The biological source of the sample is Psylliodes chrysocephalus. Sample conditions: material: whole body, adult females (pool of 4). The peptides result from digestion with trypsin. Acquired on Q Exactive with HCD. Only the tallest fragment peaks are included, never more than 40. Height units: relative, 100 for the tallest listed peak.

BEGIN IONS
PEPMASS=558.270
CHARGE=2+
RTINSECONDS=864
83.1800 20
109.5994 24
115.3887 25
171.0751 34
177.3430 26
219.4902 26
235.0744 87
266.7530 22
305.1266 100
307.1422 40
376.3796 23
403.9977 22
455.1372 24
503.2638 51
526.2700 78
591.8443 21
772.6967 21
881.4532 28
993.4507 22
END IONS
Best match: SM(ox)LQHPVC(cam)K
Match probability: 90%
Modifications: oxidation on M2 and carbamidomethylation on C8
Molecular formula: C46H78N14O14S2
Monoisotopic mass: 1114.5263 Da
Intensity explained: 46%
Observed mass: 1114.525 Da
Order not shown by the fragments: S1-M2, L3-H5, P6-V7, C8-K9
Peaks accounted for:
171.08 b2-CH4SO
235.07 b2
307.14 y2
503.26 y4
526.27 precursor-CH4SO++
881.45 y7